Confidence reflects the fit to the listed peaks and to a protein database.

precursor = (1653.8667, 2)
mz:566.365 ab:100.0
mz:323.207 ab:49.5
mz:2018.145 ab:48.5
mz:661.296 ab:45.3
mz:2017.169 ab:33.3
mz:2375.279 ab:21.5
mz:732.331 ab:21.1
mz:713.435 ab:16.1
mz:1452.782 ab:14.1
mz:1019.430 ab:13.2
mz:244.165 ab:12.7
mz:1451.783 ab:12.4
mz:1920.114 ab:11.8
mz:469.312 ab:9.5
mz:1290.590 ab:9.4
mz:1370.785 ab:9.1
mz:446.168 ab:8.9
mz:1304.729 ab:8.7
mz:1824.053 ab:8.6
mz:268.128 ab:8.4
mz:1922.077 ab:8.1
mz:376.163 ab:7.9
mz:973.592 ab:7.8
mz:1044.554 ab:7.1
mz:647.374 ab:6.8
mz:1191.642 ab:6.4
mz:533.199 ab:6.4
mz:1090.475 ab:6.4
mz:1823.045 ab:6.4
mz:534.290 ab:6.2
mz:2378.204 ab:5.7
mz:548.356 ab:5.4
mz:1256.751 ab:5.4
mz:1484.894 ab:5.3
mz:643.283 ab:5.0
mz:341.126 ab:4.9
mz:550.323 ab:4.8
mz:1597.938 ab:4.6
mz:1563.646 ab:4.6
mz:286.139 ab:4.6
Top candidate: TVAPSTC[Carbamidomethyl]SKPTC[Carbamidomethyl]PPPELLGGPSVFIFPPKPK
Certainty: highly likely, 90%
Runners-up: n/a
Modified residues: carbamidomethylation on C7 and carbamidomethylation on C12 | Precursor mass error: -0.1 ppm | Explained intensity: 68% | Bond coverage: 11 of 30 | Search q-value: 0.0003 | Order not shown by the fragments: T1-K9, P10-C12, P15-L18, P21-V23, F24-I25, P28-K29, P30-K31
Matched peaks: 244.165 is y2, 268.128 is int. PST-H2O, 286.139 is int. PST, 323.207 is int. PPK, 376.163 is int. C[Carbamidomethyl]SK, 446.168 is int. PSTC[Carbamidomethyl], 469.312 is y4, 534.290 is int. PPPEL, 550.323 is int. PPELL, 566.365 is y5, 647.374 is int. PPPELL, 661.296 is int. PSTC[Carbamidomethyl]SK, 713.435 is y6, 973.592 is y8, 1256.751 is y11, 1290.590 is b12, 1370.785 is y13, 1823.045 is y17, 1824.053 is y17 isotope, 1920.114 is y18, 2017.169 is y19, 2375.279 is y22

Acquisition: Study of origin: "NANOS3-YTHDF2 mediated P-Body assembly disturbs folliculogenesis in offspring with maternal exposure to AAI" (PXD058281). Sampled organism(s): Mus musculus. Sample details: extract: DDX6 immunoprecipitation. Proteolytic enzyme: trypsin. Spectra were acquired by HCD fragmentation; the instrument was Q Exactive HF.